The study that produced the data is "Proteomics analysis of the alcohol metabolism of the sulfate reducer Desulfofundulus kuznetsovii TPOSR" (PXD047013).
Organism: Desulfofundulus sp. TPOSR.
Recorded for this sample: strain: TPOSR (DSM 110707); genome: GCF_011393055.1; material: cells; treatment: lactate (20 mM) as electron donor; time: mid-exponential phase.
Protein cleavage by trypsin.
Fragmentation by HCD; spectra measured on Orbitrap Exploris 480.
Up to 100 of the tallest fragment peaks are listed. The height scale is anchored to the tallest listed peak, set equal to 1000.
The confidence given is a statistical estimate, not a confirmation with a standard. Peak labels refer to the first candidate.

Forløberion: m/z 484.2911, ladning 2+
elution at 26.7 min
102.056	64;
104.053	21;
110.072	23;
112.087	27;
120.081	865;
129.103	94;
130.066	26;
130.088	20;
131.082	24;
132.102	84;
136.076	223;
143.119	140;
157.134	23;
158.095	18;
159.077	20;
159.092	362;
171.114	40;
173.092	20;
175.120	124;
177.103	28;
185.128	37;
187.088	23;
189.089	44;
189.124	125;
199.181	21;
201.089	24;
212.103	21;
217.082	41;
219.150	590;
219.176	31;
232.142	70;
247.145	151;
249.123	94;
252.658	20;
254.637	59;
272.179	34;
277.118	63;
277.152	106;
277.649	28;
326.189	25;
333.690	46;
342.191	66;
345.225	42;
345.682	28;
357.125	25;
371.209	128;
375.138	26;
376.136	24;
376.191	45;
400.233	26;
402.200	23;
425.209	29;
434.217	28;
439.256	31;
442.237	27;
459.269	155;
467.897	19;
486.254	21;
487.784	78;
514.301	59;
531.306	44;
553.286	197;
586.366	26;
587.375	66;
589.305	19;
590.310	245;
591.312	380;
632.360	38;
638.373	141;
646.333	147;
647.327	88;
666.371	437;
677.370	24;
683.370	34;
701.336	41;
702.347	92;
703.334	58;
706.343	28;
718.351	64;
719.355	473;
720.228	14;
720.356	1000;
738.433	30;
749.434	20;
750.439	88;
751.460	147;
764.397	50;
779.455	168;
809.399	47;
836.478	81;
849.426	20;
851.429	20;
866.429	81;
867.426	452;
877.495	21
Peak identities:
* 132.10 = y1 +I
* 189.12 = y2 +G
* 342.19 = b3 +RAN
* 553.29 = b5 +PN
* 666.37 = b6 +L
* 333.69 = b6^2
* 779.46 = b7 +I
* 836.48 = b8 +G
* 171.11 = y2-H2O
* 638.37 = a6
* 751.46 = a7
* 112.09 = imm. R-NH3
Match: RANPNLIGI (confidence 0.60)